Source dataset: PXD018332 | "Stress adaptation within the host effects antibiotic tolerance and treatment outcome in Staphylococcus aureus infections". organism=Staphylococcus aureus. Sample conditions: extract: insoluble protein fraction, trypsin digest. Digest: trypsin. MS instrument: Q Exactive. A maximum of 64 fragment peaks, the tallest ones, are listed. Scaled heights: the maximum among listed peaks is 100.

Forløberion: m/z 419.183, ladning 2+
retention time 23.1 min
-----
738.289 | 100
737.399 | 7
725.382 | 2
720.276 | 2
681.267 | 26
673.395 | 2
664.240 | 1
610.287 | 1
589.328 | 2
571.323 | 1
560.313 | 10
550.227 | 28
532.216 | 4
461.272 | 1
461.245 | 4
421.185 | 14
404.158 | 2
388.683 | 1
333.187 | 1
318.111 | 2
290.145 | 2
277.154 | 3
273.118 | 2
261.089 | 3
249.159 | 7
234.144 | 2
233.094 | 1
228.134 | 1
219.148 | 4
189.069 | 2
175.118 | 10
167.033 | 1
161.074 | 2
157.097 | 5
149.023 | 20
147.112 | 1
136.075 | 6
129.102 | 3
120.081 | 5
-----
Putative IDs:
1. VGMEMDR (very high, 99%)
Modifications: none
Formula: C32H56N10O12S2
Calculated mass: 836.3521 Da
Bond coverage: 6 of 6
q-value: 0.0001
Neutral mass: 836.351 Da
Marked peaks: 129.102 [a2+], 157.097 [b2+], 161.074 [internal GM-CO], 175.118 [y1+], 189.069 [internal GM], 233.094 [internal ME-CO], 261.089 [internal ME], 273.118 [y2-NH3+], 290.145 [y2+], 318.111 [internal GME], 404.158 [y3-NH3+], 421.185 [y3+], 532.216 [y4-H2O+], 550.227 [y4+], 664.240 [y5-NH3+], 681.267 [y5+], 720.276 [y6-H2O+], 738.289 [y6+]